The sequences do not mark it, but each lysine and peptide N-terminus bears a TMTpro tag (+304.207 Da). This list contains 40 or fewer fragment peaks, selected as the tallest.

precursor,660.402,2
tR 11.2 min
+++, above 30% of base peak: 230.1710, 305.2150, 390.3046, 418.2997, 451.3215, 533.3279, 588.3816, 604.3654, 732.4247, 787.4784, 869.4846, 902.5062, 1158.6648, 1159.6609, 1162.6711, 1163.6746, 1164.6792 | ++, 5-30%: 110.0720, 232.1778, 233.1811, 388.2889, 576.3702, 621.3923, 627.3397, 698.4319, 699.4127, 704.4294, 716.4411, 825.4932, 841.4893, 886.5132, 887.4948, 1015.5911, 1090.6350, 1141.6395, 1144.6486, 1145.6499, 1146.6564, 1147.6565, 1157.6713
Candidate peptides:
1. IDAAGHK - 0.60
2. DIAAGHK - 0.15
Neutral mass: 1318.789 Da
Ion assignments for the first candidate: y1 (451.3215) | y2 (588.3816) | y4 (716.4411) | y5 (787.4784) | y6 (902.5062) | b1 (418.2997) | b2 (533.3279) | b3 (604.3654) | b5 (732.4247) | b6 (869.4846) | y4-H2O (698.4319) | y4-NH3 (699.4127) | a1 (390.3046) | a3 (576.3702) | a5 (704.4294) | a6 (841.4893) | H immonium (110.0720) | tag ion (305.2150)

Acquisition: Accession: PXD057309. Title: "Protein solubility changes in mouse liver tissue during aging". Sample organism: Mus musculus. Conditions of this sample: run type: fraction series; material: liver; fraction: 40. Proteins were cut into peptides with trypsin. Instrument and fragmentation method: Orbitrap Exploris 480, HCD.